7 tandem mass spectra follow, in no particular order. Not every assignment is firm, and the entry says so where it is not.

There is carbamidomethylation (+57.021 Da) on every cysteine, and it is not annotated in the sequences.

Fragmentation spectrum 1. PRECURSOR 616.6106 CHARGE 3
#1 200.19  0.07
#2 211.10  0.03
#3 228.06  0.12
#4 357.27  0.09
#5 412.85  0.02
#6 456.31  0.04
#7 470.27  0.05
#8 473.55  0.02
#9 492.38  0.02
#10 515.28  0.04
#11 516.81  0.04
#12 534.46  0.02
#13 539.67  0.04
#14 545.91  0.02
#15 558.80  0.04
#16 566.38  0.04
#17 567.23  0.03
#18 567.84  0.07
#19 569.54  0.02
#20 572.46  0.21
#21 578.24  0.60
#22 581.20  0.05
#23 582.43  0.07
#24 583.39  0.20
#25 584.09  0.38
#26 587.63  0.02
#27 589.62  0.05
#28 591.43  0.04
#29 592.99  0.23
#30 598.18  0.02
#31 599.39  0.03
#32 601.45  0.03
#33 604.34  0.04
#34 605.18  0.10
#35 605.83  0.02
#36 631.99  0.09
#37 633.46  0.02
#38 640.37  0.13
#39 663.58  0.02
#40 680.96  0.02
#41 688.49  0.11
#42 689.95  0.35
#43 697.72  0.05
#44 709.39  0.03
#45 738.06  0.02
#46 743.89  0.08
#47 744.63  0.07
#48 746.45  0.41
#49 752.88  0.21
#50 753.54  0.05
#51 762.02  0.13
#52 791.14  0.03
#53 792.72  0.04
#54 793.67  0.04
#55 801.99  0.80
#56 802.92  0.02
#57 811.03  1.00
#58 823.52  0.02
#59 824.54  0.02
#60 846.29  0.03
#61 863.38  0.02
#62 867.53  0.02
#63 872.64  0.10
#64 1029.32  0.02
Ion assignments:
mz,ion
744.63,y7
583.39,y10 2+
640.37,y11 2+
689.95,y12 2+
746.45,y13 2+
811.03,y14 2+
867.53,y15 2+
228.06,b2
357.27,b3
470.27,b4
601.45,b10 2+
688.49,b12 2+
591.43,y11-H3PO4 2+
762.02,y14-H3PO4 2+
211.10,b2-NH3
753.54,b7-NH3
200.19,a2
584.09,parent-H3PO4 3+
Rank 1: NLEIVNSS(+79.97)S(+79.97)PSSPTKK [very weak, 25%]; alternatively NLEIVNSSS(+79.97)PS(+79.97)SPTKK [very weak, 15%]; alternatively NLEIVNSS(+79.97)SPS(+79.97)SPTKK [very weak, 15%]; alternatively NLEIVNSSS(+79.97)PSS(+79.97)PTKK [very weak, 15%]

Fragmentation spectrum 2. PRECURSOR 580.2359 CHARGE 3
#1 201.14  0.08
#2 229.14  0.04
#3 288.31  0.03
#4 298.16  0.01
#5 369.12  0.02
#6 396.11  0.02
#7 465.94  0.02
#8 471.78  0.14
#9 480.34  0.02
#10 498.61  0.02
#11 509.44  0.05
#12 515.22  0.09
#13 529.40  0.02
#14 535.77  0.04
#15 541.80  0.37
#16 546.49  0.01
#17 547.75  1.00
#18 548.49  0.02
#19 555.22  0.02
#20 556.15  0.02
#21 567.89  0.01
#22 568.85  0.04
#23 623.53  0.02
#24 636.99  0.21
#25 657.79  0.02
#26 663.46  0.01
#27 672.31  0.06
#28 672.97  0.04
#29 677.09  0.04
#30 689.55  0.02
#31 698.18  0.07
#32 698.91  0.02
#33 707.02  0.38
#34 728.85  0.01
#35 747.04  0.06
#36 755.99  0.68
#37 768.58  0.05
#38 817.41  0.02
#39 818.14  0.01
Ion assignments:
mz,ion
288.31,y2
471.78,y7 2+
636.99,y10 2+
672.31,y11 2+
755.99,y12 2+
541.80,y13 3+
229.14,b2
623.53,y11-H3PO4 2+
707.02,y12-H3PO4 2+
298.16,b3-H3PO4
369.12,b4-H3PO4
548.49,b10-H3PO4 2+
201.14,a2
547.75,parent-H3PO4 3+
Rank 1: DLS(+79.97)ASQDS(+79.97)TKEELR [moderate, 70%]; alternatively DLS(+79.97)ASQDST(+79.97)KEELR [very weak, 25%]

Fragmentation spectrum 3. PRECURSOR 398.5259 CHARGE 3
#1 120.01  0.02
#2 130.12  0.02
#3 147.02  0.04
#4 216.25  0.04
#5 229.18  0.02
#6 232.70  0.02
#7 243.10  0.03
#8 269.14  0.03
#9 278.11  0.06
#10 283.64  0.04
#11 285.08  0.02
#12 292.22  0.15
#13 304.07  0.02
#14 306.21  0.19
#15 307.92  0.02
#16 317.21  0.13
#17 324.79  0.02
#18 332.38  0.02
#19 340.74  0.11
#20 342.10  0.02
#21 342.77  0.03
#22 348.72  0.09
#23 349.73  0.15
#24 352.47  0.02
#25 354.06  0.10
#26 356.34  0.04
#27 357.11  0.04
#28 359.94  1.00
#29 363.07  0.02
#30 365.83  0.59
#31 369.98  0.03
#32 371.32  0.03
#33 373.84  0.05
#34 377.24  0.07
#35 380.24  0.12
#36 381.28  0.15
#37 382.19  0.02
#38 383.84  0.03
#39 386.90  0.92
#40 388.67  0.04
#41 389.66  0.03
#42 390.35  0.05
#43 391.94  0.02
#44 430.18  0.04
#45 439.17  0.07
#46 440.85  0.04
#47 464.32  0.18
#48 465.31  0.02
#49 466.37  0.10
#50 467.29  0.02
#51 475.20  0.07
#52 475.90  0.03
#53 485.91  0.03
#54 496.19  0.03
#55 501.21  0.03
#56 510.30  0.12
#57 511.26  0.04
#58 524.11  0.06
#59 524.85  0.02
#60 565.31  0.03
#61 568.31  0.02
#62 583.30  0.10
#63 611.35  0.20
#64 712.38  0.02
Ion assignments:
mz,ion
317.21,y3
464.32,y4
611.35,y5
306.21,y5 2+
349.73,y6 2+
216.25,b2
496.19,b4
583.30,b5
292.22,b5 2+
340.74,y6-H2O 2+
440.85,y8-H3PO4 2+
565.31,b5-H2O
390.35,b7-H3PO4 2+
475.20,b9-H3PO4 2+
465.31,y4 isotope
Rank 1: KSS(+79.97)LSFM(+15.99)GIK [moderate, 75%]; alternatively KS(+79.97)SLSFM(+15.99)GIK [very weak, 20%]

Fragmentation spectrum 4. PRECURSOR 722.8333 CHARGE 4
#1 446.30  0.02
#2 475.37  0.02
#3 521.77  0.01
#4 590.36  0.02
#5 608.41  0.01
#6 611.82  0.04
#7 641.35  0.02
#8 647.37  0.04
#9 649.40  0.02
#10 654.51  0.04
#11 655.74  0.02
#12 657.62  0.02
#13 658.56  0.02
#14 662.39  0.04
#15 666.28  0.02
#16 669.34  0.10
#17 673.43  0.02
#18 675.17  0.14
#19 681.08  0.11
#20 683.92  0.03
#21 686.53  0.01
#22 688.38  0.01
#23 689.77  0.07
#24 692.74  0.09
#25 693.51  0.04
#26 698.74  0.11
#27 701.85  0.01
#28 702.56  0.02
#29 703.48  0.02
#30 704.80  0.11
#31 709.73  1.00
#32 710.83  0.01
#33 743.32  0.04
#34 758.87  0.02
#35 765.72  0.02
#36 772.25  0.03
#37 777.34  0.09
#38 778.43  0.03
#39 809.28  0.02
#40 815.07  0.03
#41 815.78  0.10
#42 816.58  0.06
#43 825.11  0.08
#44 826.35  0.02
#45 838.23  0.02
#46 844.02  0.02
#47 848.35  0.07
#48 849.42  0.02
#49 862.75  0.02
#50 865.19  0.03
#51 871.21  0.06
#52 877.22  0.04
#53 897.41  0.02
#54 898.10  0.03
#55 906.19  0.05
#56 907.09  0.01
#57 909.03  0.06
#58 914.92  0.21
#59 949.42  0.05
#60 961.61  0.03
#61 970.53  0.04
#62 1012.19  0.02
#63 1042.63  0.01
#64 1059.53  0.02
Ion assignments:
mz,ion
662.39,y6
777.34,y7
848.35,y8
949.42,y9
825.11,b14 2+
970.53,b16 2+
681.08,b17 3+
704.80,b18 3+
669.34,y12-H2O 2+
692.74,b12-H2O 2+
815.78,b14-H2O 2+
778.43,y7 isotope
849.42,y8 isotope
Rank 1: ERPRS(+79.97)PPTNSLSMDYQTADSESVLK [weak, 55%]; alternatively ERPRSPPTNSLS(+79.97)MDYQTADSESVLK [very weak, 20%]; alternatively ERPRSPPTNS(+79.97)LSMDYQTADSESVLK [very weak, 15%]

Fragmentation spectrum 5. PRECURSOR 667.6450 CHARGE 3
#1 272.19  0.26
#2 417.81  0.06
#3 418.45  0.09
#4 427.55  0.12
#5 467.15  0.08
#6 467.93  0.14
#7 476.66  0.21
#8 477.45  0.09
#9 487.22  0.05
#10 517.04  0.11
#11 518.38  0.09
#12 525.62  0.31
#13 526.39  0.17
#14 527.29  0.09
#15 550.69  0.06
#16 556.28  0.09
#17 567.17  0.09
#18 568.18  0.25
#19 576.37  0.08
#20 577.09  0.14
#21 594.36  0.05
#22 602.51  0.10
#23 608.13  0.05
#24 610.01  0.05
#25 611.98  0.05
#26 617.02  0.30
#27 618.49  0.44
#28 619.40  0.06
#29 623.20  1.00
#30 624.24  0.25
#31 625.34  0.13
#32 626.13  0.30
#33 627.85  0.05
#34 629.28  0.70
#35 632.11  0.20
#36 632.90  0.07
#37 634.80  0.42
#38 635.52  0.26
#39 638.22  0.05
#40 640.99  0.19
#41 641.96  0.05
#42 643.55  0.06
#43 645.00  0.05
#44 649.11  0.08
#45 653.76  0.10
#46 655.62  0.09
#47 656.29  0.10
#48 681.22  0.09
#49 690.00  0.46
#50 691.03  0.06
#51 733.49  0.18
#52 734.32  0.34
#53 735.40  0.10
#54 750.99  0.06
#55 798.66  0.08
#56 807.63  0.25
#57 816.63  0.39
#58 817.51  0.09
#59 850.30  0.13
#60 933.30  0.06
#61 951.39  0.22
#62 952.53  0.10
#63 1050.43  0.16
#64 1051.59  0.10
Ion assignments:
mz,ion
272.19,y2
623.20,y5
850.30,y7
487.22,b4
576.37,b10 2+
690.00,b12 2+
556.28,b5-H3PO4
640.99,b12-H3PO4 2+
816.63,b15-H3PO4 2+
525.62,y9 2+ or b9 2+
626.13,y11 2+ or b11 2+
951.39,y8 or b8
1050.43,y9 or b9
634.80,parent-H3PO4 3+
624.24,y5 isotope
Rank 1: SDRKS(+79.97)PTVVTVQPSS(+79.97)PR [moderate, 65%]; alternatively SDRKSPT(+79.97)VVTVQPSS(+79.97)PR [very weak, 10%]; alternatively S(+79.97)DRKSPTVVTVQPSS(+79.97)PR [very weak, 10%]; alternatively SDRKSPTVVT(+79.97)VQPSS(+79.97)PR [very weak, 5%]

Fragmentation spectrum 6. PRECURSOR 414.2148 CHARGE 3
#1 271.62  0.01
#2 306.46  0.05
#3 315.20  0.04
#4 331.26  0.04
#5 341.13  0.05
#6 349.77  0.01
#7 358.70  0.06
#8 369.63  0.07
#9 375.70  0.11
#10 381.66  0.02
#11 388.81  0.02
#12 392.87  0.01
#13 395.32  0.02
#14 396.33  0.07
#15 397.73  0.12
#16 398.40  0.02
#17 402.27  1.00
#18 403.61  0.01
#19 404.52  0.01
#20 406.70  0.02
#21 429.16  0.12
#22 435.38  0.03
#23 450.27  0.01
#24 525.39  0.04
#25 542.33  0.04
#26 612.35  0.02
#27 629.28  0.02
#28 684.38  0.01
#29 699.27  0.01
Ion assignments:
mz,ion
429.16,y3
542.33,y4
629.28,y5
315.20,y5 2+
358.70,y6 2+
525.39,b5
612.35,b6
331.26,y3-H3PO4
397.73,b8-H2O 2+
Rank 1: KVPSLSSLSS(+79.97)R [strong, 85%]; alternatively KVPSLSSLS(+79.97)SR [very weak, 15%]
Molecular formula: C49H90N15O20P
Explained intensity: 24%

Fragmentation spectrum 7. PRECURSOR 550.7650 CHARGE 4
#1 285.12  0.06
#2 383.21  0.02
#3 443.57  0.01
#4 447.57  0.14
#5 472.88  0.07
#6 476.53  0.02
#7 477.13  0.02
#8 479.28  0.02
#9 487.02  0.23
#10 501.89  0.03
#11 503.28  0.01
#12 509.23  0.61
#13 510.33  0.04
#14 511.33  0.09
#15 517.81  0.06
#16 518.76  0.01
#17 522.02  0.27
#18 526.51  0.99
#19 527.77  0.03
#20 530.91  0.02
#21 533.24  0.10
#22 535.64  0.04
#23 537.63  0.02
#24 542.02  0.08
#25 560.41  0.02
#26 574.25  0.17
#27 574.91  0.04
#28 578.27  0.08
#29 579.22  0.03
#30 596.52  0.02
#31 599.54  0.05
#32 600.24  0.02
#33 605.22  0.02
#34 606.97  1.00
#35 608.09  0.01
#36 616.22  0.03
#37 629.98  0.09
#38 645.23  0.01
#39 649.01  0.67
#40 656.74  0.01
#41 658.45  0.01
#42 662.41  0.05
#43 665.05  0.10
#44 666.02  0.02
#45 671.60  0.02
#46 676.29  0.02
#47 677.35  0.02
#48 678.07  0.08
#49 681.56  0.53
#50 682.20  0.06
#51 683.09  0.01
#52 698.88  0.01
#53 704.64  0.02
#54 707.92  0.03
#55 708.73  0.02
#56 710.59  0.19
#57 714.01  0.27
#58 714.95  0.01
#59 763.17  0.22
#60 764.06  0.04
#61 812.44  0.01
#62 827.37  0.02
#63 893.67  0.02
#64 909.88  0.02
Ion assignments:
mz,ion
447.57,y8 2+
599.54,y10 2+
665.05,y11 2+
763.17,y13 2+
509.23,y13 3+
606.97,y16 3+
681.56,y18 3+
710.59,y19 3+
676.29,b7
714.01,y13-H3PO4 2+
629.98,y17-H3PO4 3+
649.01,y18-H3PO4 3+
285.12,b4-H3PO4
578.27,b7-H3PO4
522.02,b11-H3PO4 2+
605.22,b12-H3PO4 2+
574.25,y16-H3PO4 3+ or y15 3+
526.51,parent-H3PO4 4+
579.22,b7-H3PO4 isotope
Rank 1: ASGS(+79.97)PPVPVMHS(+79.97)PPRPVTVK [moderate, 70%]; alternatively AS(+79.97)GSPPVPVMHS(+79.97)PPRPVTVK [very weak, 25%]

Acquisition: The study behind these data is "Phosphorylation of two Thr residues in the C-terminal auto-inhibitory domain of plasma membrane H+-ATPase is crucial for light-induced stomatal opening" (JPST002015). organism=Arabidopsis thaliana. Guard cell protoplasts stopped with TCA; urea lysis, reduction/alkylation, Lys-C/trypsin digestion, phosphopeptide enrichment by HAMMOC (lactic acid-modified titania); nanoLC-MS/MS on C18, LTQ-Orbitrap, DDA top-10. Enzyme used for proteolysis: trypsin. These spectra were measured on LTQ Orbitrap. The fragment scans are low resolution (about ±0.5 m/z).